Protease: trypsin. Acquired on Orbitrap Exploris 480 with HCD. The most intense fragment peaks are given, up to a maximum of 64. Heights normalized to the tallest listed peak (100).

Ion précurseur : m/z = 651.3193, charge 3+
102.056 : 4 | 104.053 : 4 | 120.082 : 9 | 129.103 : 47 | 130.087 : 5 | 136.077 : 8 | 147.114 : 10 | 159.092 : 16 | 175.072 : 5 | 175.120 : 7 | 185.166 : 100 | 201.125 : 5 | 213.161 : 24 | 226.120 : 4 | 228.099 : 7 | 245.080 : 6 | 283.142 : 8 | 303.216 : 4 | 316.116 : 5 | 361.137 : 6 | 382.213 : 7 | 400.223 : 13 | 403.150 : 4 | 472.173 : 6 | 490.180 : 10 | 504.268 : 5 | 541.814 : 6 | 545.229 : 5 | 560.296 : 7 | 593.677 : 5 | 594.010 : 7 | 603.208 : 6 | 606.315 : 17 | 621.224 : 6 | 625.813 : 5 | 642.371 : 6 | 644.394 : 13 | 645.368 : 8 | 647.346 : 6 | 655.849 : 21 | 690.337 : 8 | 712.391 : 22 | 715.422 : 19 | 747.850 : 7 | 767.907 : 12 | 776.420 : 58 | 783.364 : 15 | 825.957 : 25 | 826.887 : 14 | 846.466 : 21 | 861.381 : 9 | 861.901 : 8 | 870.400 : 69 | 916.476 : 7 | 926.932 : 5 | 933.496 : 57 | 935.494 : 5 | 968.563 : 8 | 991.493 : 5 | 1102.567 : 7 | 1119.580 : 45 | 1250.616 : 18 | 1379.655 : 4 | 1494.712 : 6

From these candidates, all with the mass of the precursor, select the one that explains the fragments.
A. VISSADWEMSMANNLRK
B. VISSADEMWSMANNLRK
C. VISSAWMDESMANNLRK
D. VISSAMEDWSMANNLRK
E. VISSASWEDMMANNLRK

Choose B, VISSADEMWSMANNLRK. b and y ions matched in the spectrum: 15 for A, 18 for B, 13 for C, 15 for D and 12 for E.

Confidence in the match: 0.99
Peak assignments:
- E immonium, 102.06
- M immonium, 104.05
- y_1-H2O, 129.10
- y_1-NH3, 130.09
- y_1, 147.11
- W immonium, 159.09
- SS internal, 175.07
- a_2, 185.17
- IS internal, 201.13
- b_2, 213.16
- DE internal, 245.08
- y_2, 303.22
- ADE internal, 316.12
- SSAD internal, 361.14
- SADE internal, 403.15
- y_9++, 560.30
- y_10++, 625.81
- y_5, 644.39
- y_11++, 690.34
- y_6, 715.42
- y_12++, 747.85
- y_13++, 783.36
- y_14++, 826.89
- y_7, 846.47
- y_15++, 870.40
- y_8-NH3, 916.48
- y_16++, 926.93
- y_8, 933.50
- y_9-NH3, 1102.57
- y_9, 1119.58
- y_10, 1250.62
- y_11, 1379.66